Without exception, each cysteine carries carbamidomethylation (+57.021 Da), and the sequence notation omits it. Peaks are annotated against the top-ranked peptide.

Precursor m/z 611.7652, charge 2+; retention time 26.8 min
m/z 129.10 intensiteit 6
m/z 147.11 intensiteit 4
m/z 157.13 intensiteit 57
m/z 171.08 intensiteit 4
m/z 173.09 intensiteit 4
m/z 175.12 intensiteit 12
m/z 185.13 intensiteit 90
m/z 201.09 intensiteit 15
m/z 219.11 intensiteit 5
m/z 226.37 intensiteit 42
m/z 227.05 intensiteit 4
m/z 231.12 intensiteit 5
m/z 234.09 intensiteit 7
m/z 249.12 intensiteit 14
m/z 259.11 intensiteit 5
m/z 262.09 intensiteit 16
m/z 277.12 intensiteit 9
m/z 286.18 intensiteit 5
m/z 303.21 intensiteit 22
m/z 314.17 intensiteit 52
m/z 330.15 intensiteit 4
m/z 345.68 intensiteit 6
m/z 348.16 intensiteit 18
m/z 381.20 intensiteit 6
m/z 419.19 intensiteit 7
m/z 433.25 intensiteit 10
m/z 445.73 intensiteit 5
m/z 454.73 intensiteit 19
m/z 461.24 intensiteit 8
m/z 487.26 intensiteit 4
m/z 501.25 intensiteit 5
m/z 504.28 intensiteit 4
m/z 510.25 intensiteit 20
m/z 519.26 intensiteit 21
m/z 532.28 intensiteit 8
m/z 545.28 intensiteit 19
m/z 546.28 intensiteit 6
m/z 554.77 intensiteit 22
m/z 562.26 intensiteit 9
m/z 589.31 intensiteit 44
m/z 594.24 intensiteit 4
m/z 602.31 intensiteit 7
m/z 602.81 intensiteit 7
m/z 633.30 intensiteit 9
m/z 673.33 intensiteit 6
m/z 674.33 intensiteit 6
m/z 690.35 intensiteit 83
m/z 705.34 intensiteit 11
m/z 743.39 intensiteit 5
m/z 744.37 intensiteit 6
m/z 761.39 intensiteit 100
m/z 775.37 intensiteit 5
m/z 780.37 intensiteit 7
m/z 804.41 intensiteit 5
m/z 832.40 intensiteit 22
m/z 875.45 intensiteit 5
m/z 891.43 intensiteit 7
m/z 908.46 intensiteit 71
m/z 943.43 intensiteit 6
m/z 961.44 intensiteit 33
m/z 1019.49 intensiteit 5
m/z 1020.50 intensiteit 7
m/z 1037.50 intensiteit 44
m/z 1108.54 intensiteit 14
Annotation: y1 at 175.12 | a2 at 234.09 | b2 at 262.09 | y4 at 545.28 | y5 at 674.33 | y6 at 775.37 | y7 at 832.40 | y8-H2O at 943.43 | y8 at 961.44
Assignment: TCEGTEPWSR [90%]
Molecular formula: C50H75N15O19S
Precursor error: +6.1 ppm
Intensity explained: 12%
Cleavages seen: 6 of 9
From protein: Protein Shroom2 (SHROOM2, Q13796)
Taxon: Homo sapiens
Measured neutral mass: 1221.516 Da
Order taken from the database: T1-C2, P7-S9

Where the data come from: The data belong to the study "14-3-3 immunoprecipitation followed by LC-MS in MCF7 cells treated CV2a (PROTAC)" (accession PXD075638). Derived from Homo sapiens. The study tests whether a molecular glue-based PROTAC (CV2a), linking a 14-3-3/ERα stabilizer to a VHL ligand, stabilizes the 14-3-3/ERα complex in cells. MCF7 cells were treated with vehicle (DMSO) or 10 µM CV2a for 6 or 24 h, and endogenous 14-3-3 was immunoprecipitated and its interactors were profiled by label-free LC-MS/MS. Sample conditions: strain: MCF7; material: cells; extract: pan-14-3-3 immunoprecipitation. The proteins underwent trypsin digestion. The spectra come from Orbitrap Exploris 480, and fragmentation was by HCD.